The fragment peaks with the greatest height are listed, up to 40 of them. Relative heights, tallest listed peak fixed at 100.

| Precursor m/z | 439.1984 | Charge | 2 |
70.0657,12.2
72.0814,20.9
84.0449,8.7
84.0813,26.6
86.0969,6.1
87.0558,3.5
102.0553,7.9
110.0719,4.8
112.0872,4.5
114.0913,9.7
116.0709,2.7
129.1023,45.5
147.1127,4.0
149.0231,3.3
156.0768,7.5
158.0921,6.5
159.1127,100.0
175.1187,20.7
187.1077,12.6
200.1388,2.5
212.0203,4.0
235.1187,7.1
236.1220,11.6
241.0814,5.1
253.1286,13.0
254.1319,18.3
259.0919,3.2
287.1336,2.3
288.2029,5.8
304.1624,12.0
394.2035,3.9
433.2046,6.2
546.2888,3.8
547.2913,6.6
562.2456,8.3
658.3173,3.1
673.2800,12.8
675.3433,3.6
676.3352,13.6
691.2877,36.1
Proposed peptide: SVEEEER
Estimated confidence: 0.99
PTMs: none
Theoretical neutral mass: 876.3825 Da
Error: -0.3 ppm
Bond coverage: 5 of 6
From protein: Ribosome-binding protein 1 (Rrbp1, F1M853)
Location: 1195-1201
Species: Rattus norvegicus
Order not fixed by the main ion series: S1-V2
Peak identities:
70.0657,12.2 [?]
72.0814,20.9 [immonium V]
84.0449,8.7 [immonium E-H2O]
84.0813,26.6 [?]
86.0969,6.1 [?]
87.0558,3.5 [?]
102.0553,7.9 [immonium E]
110.0719,4.8 [?]
112.0872,4.5 [immonium R-NH3]
114.0913,9.7 [?]
116.0709,2.7 [?]
129.1023,45.5 [?]
147.1127,4.0 [?]
149.0231,3.3 [?]
156.0768,7.5 [?]
158.0921,6.5 [y1-NH3]
159.1127,100.0 [a2]
175.1187,20.7 [y1]
187.1077,12.6 [b2]
200.1388,2.5 [?]
212.0203,4.0 [?]
235.1187,7.1 [?]
236.1220,11.6 [?]
241.0814,5.1 [int. EE-H2O]
253.1286,13.0 [?]
254.1319,18.3 [?]
259.0919,3.2 [int. EE]
287.1336,2.3 [y2-NH3]
288.2029,5.8 [?]
304.1624,12.0 [y2]
394.2035,3.9 [?]
433.2046,6.2 [y3]
546.2888,3.8 [?]
547.2913,6.6 [?]
562.2456,8.3 [y4]
658.3173,3.1 [?]
673.2800,12.8 [y5-H2O]
675.3433,3.6 [?]
676.3352,13.6 [?]
691.2877,36.1 [y5]

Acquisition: The sample material stems from Rattus norvegicus. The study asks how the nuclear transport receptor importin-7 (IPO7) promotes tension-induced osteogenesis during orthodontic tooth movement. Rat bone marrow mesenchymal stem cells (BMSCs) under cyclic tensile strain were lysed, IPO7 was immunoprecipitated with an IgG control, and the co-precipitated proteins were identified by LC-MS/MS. The sample: material: bone marrow mesenchymal stem cells (lysate); pull-down: anti-IPO7 antibody; extract: immunoprecipitate. Peptides were generated by digestion with trypsin. For these measurements the instrument was Q Exactive. The software merged each recognised isotope cluster into one peak at charge 1.